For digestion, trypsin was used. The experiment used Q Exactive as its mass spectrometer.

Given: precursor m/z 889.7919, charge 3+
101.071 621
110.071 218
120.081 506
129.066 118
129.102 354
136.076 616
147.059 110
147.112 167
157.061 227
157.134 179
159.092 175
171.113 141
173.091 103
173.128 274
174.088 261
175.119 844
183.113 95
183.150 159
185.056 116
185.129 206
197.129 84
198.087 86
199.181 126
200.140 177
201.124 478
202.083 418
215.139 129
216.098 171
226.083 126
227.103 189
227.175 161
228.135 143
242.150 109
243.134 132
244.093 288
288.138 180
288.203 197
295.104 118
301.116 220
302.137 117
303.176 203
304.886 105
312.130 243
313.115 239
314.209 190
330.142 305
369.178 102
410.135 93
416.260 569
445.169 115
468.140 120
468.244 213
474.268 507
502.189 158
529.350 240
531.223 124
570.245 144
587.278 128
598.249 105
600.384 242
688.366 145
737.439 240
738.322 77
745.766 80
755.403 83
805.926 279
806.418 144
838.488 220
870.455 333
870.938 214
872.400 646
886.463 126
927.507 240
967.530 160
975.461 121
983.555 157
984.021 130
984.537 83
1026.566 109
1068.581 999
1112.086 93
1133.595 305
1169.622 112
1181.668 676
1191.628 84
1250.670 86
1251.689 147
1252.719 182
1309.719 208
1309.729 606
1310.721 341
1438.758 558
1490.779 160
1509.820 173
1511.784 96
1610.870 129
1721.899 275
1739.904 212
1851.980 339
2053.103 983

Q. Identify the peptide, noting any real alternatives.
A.
1) NSQDGISLIQ[Deamidated]TAEGALTETHAILQR 0.95

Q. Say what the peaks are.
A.
101.071  Imm-Q
110.071  Imm-H
129.066  int GA
157.134  int AL-CO
171.113  int GI
173.091  int TA
173.128  int IS-CO
174.088  a2+
175.119  y1+
183.113  int IS-H2O
185.056  b2-NH3+
185.129  int AL
197.129  int LT-H2O
198.087  int SQ-H2O
199.181  int LI-CO
201.124  int IS
202.083  b2+
215.139  int LT
216.098  int SQ
227.175  int LI
242.150  int LQ
243.134  int IQ[Deamidated]
244.093  int QD
301.116  int QDG
302.137  int Q[Deamidated]TA
303.176  y2+
312.130  b3-H2O+
313.115  b3-NH3+
314.209  int ISL
330.142  b3+
416.260  y3+
445.169  b4+
502.189  b5+
529.350  y4+
598.249  b6-NH3+
600.384  y5+
737.439  y6+
755.403  y14++
805.926  y15++
838.488  y7+
870.455  y16++
967.530  y8+
1068.581  y9+
1112.086  y21++
1169.622  y22++
1181.668  y10+
1252.719  y11+
1309.719  y12+
1438.758  y13+
1509.820  y14+
1610.870  y15+
1721.899  y16-H2O+
1739.904  y16+
2053.103  y19+

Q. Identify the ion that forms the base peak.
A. The ion y9+ gives the peak at m/z 1068.581; it corresponds to the last 9 residues (TETHAILQR), charge 1+.

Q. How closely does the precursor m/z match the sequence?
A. We calculate m/z 889.7910, so the error is +1.0 ppm.

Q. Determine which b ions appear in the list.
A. b2, b3, b4 and b5.